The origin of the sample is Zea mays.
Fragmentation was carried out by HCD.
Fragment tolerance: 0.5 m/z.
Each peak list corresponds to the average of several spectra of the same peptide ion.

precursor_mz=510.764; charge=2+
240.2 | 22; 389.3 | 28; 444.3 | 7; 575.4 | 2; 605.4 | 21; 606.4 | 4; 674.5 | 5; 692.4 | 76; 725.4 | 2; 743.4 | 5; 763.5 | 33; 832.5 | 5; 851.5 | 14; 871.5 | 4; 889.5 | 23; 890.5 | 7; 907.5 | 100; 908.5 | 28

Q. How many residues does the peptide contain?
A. The peptide is 10 residues long.

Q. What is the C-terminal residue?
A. Lysine, symbol K.

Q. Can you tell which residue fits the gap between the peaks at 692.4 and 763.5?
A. It works out to 71.1, which fits alanine (A) (residue mass 71.0).

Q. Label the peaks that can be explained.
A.
240.2 b3-H2O
389.3 y3
605.4 y5
606.4 y5 isotope
674.5 y6-H2O
692.4 y6
763.5 y7
832.5 y8-H2O
889.5 y9-H2O
907.5 y9
908.5 y9 isotope

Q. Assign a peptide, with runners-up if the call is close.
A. LGSASTDLEK (confident)

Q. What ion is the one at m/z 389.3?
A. The peak at m/z 389.3 is y3: the last 3 residues (LEK), charge 1+.